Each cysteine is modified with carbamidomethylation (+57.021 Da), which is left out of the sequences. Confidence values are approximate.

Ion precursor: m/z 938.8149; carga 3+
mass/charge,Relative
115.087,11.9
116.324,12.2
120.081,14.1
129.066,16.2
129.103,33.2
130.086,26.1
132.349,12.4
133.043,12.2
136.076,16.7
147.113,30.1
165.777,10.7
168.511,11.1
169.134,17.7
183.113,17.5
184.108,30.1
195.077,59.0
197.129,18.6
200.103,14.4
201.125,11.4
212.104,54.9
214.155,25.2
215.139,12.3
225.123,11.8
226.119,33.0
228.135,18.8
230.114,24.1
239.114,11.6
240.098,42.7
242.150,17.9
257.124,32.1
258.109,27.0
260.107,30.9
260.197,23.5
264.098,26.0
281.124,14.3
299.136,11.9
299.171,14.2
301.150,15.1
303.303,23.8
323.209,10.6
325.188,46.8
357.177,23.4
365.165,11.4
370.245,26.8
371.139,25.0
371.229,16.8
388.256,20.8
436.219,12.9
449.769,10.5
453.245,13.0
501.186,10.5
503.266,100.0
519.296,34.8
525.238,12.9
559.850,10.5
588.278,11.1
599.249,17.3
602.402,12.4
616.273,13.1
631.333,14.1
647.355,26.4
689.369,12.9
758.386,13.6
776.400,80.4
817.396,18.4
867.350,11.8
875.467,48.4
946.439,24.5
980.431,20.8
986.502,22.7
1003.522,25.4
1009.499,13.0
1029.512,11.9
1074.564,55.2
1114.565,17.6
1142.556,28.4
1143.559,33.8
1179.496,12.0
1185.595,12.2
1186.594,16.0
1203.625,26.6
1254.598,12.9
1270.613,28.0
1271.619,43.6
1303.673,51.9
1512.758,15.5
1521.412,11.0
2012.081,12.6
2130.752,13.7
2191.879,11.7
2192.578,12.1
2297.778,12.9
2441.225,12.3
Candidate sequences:
1. NPSTNFREPVQQLTQAQVEQMQLK (99%)
Modifications: none; Calculated mass: 2813.4130 Da; Precursor mass error: +3.5 ppm; Explained intensity: 51%; Bonds covered: 16 of 23; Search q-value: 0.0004; Taxon: Mus musculus; Residues whose order the peaks leave open: N1-P2, T4-R7, P9-V10, Q12-L13, T14-Q15
Interpreted peaks:
y1+ 147.113
y2+ 260.197
y3+ 388.256
y4+ 519.296
y5+ 647.355
y6+ 776.400
y7+ 875.467
y8+ 1003.522
y9+ 1074.564
y11+ 1303.673
b2+ 212.104
b3+ 299.136
b7+ 817.396
b8+ 946.439
b10+ 1142.556
b11+ 1270.613
y1-H2O+ 129.103
y1-NH3+ 130.086
y3-H2O+ 370.245
y3-NH3+ 371.229
y6-H2O+ 758.386
y8-NH3+ 986.502
y10-NH3+ 1185.595
b2-NH3+ 195.077
b3-H2O+ 281.124
a2+ 184.108
a10+ 1114.565
internal AQV 299.171
internal TQA 301.150
internal PVQ 325.188
internal QVE 357.177
internal PVQQ 453.245
F immonium 120.081
b10+ M+1 1143.559
y10-NH3+ M+1 1186.594
b11+ M+1 1271.619

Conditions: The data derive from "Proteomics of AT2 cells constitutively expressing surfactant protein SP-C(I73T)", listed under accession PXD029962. The sample is from Mus musculus. Sample details: strain: C57BL/6J; material: isolated lung alveolar type 2 cells; genotype: wild type (WT/CreERT). Proteins were digested with trypsin. The instrument in this experiment was Q Exactive HF; ions were fragmented by HCD.